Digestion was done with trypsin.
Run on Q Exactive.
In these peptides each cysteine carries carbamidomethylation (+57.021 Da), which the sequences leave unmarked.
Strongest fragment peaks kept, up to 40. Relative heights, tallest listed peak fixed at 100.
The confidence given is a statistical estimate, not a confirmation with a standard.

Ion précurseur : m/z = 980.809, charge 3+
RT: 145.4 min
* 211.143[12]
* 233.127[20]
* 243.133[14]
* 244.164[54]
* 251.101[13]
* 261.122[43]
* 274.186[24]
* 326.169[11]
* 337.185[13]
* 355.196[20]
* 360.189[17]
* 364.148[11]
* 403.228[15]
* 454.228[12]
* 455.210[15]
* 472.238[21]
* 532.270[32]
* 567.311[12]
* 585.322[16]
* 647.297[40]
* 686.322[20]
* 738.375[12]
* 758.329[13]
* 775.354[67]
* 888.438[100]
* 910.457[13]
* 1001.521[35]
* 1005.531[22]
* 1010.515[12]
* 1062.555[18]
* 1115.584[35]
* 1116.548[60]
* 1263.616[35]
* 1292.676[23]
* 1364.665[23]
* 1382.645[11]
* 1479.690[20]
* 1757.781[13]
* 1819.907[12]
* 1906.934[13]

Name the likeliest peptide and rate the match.
QTLEILNNTGVDYDTFDILQDEEVR, 0.99

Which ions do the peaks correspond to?
243.133 = internal LE | 274.186 = y2 | 326.169 = b3-NH3 | 364.148 = internal DTF | 403.228 = y3 | 454.228 = b4-H2O | 455.210 = b4-NH3 | 472.238 = b4 | 532.270 = y4 | 567.311 = b5-H2O | 585.322 = b5 | 647.297 = y5 | 758.329 = y6-NH3 | 775.354 = y6 | 888.438 = y7 | 1001.521 = y8 | 1010.515 = b9-NH3 | 1116.548 = y9 | 1263.616 = y10 | 1364.665 = y11 | 1479.690 = y12 | 1757.781 = y14

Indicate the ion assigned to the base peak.
The peak at m/z 888.438 is y7: the last 7 residues (LQDEEVR), charge 1+.

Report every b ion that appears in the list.
b4 and b5.

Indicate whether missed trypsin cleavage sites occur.
None.